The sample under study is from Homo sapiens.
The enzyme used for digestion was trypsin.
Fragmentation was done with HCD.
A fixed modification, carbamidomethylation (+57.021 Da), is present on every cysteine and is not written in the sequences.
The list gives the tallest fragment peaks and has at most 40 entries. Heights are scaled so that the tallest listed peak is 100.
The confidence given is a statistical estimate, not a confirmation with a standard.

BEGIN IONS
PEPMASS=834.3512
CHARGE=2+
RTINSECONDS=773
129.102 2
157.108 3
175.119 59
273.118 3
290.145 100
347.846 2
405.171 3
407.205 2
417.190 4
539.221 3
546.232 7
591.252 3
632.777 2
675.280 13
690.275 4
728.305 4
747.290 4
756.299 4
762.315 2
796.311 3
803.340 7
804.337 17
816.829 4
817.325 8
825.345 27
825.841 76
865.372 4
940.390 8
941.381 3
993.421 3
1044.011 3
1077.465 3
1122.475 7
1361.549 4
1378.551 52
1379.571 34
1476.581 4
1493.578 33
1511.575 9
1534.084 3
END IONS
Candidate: RMEEEQHHWDDR
Assignment confidence: secure
Modified residues: none
Formula: C68H98N24O24S
Calculated mass: 1666.6907 Da
Precursor mass error: -1.7 ppm
Bonds covered: 10 of 11
Source protein: Zinc finger RNA-binding protein (ZFR, Q96KR1)
Residues: 670-681
Explained peaks: y2 (290.145), prec-NH3++ (825.841), y1 (175.119), b10 (1378.551), b11 (1493.578), prec-H2O++ (825.345), b5 (675.280), y11 (1511.575), b7 (940.390), b6 (803.340), y8 (1122.475), b4 (546.232), b3 (417.190), b11++ (747.290), y5 (728.305), b10-NH3 (1361.549), b11-NH3 (1476.581), y6 (865.372), y11++ (756.299), y1-H2O (157.108), b8 (1077.465), y7 (993.421), y4 (591.252), y2-NH3 (273.118), y3 (405.171), b8++ (539.221)